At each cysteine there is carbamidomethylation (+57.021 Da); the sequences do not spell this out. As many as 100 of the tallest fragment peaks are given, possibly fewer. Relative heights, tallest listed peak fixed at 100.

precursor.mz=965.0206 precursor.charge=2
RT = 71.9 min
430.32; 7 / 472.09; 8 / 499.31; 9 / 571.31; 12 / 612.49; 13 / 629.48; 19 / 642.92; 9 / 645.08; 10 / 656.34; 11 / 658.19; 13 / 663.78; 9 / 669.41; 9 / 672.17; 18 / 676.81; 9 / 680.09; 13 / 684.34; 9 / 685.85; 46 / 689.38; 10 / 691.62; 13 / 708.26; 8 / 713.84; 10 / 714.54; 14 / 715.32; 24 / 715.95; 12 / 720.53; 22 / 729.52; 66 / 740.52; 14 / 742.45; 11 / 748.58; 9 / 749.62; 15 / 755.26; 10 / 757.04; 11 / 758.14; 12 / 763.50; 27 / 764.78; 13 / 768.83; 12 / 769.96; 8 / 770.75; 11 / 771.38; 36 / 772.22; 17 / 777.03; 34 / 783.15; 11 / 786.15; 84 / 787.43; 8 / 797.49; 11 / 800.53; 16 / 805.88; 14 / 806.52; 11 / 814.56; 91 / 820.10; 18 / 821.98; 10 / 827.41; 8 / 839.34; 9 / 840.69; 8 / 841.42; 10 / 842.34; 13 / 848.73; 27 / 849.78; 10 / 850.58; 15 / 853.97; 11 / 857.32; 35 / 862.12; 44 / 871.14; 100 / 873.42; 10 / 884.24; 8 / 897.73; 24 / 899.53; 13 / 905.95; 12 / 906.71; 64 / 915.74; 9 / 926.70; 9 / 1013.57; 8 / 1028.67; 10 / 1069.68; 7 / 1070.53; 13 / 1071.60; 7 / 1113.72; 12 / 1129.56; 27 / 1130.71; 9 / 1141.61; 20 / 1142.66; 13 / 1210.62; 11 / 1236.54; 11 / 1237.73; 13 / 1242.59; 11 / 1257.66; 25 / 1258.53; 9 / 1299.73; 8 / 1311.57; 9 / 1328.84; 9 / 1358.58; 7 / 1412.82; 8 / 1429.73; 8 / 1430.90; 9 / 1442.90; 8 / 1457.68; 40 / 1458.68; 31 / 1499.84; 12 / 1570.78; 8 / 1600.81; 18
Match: SLKTGNAGARNACGVIGIAV - near certain
Modified residues: only the fixed ones
Chemical formula: C80H141N27O26S
Theoretical neutral mass: 1928.0262 Da
Precursor mass error: +0.2 ppm
Matched intensity: 45%
Protein: Superoxide dismutase [Cu-Zn] (sod1, P28758)
Protein positions: 135-154
Observed mass: 1928.027 Da
Peak identities: {"b18^2": 871.14, "b17^2": 814.56, "b16^2": 786.15, "b8 or b15^2": 729.52, "b19^2": 906.71, "b15": 1457.68, "y8-17": 771.38, "b15 13C": 1458.68, "y11": 1129.56, "y13": 1257.66, "b12": 1141.61, "y13^2": 629.48, "y17": 1600.81, "y8-17 13C": 772.22, "b9": 800.53, "b11": 1070.53, "b12 13C": 1142.66, "y6": 571.31, "y16": 1499.84, "y9-18": 841.42, "y14": 1328.84, "y11 13C": 1130.71, "y13 13C": 1258.53, "a15": 1429.73, "y15": 1442.90, "b16": 1570.78, "b14": 1358.58, "b11 13C": 1071.60, "b4": 430.32}

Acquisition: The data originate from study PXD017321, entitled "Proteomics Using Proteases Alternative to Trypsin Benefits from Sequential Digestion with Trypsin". Species: Schizosaccharomyces pombe OY26. Experimental condition: strain: oy26; material: whole cell lysate; extract: in-gel digest with GluC. The digesting enzyme was Glu-C. Instrument used: LTQ Orbitrap Elite. Fragmentation used: CID. The fragment scans are low resolution (about ±0.5 m/z).